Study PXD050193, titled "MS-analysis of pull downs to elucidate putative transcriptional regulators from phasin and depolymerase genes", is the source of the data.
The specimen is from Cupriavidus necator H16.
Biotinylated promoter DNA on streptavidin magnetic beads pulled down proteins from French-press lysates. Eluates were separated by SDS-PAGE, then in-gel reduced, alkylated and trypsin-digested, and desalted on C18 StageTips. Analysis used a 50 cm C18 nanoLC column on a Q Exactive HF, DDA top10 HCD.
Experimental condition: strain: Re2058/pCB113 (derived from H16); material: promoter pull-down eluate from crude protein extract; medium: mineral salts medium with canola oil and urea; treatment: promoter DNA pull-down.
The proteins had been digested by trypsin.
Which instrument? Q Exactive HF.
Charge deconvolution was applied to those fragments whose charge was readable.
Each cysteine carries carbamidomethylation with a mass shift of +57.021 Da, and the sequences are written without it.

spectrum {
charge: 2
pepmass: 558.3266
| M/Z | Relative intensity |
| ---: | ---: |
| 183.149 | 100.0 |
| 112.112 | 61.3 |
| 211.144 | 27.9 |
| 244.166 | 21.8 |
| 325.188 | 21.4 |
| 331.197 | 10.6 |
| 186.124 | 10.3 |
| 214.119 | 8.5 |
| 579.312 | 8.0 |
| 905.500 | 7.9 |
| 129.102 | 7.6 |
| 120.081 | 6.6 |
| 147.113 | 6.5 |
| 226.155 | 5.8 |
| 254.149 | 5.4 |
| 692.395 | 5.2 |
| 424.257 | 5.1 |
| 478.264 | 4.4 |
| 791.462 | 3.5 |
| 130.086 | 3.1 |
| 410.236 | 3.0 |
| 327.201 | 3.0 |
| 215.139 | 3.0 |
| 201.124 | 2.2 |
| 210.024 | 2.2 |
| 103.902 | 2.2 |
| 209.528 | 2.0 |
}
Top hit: [+26.0157]-ALNVLTFSPK
Chance of being right: 0.85
Monoisotopic mass: 1114.6386 Da | Share of listed intensity explained: 78% | Bonds covered: 8 of 9 | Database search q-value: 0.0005 | From protein: Large ribosomal subunit protein uL22 (rplV, Q0K624) | Residues: 32-41 | Neutral mass: 1114.639 Da
Assignments: 120.081 = Imm-F | 129.102 = y1-H2O | 130.086 = y1-NH3 | 147.113 = y1 | 183.149 = a2 | 186.124 = internal NV-CO | 211.144 = b2 | 214.119 = internal NV | 215.139 = internal LT | 226.155 = y2-H2O | 244.166 = y2 | 325.188 = b3 | 327.201 = internal LNV | 331.197 = y3 | 424.257 = b4 | 478.264 = y4 | 579.312 = y5 | 692.395 = y6 | 791.462 = y7 | 905.500 = y8